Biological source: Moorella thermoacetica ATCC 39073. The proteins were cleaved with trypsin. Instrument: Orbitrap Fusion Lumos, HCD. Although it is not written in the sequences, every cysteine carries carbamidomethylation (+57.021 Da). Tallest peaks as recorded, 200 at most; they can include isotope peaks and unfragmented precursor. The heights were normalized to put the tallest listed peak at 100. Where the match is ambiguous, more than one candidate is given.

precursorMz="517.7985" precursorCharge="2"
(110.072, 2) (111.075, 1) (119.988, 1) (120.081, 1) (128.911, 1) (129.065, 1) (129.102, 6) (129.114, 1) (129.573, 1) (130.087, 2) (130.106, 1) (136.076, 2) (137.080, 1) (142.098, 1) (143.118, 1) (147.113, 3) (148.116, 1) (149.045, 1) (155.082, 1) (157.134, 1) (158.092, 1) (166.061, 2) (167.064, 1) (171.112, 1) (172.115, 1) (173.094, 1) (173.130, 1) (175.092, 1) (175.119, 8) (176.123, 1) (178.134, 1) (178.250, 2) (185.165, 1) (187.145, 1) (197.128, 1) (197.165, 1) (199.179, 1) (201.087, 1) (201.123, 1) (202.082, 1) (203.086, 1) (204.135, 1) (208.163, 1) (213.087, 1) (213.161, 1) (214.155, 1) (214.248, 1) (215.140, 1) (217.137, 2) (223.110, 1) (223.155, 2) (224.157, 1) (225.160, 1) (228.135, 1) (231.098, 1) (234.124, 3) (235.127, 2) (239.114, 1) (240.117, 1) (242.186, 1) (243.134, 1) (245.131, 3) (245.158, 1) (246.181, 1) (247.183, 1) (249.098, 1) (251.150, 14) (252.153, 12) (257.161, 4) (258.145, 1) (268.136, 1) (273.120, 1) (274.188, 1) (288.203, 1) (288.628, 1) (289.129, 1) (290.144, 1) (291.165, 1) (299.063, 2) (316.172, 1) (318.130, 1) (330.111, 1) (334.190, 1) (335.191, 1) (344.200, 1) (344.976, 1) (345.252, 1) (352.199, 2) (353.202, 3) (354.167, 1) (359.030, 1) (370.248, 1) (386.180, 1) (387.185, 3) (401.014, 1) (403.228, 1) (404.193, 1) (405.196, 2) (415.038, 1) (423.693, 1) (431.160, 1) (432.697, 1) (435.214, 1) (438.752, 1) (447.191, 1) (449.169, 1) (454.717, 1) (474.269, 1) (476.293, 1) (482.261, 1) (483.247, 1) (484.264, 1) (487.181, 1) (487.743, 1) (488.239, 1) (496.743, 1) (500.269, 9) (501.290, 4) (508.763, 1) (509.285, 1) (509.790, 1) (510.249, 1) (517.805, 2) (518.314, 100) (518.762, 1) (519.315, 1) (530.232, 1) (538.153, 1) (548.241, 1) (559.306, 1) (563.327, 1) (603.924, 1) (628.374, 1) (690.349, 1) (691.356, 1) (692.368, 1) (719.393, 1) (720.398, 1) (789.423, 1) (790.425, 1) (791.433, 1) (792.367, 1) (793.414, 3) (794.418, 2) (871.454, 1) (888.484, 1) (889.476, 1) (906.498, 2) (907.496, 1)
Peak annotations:
129.10	y1-18
793.41	y7
147.11	y1
130.09	y1-17
906.50	y8
794.42	y7 isotope
907.50	y8 isotope
246.18	y2
789.42	b7
690.35	b6
509.29	precursor-17^2
476.29	y4
692.37	y6
509.79	precursor-17^2 isotope
790.43	b7 isotope
242.19	b2
563.33	y5
888.48	b8
345.25	y3
559.31	b5
691.36	b6 isotope
791.43	b7 2nd isotope
871.45	b8-17
889.48	y8-17
247.18	y2 isotope
148.12	y1 isotope
Sequence: KLTESMVVK
How sure: 90%
Lower-ranked matches: -
Modified residues: none
Error: -1.7 ppm
Cleavages seen: 8 of 8
Precursor neutral mass: 1033.582 Da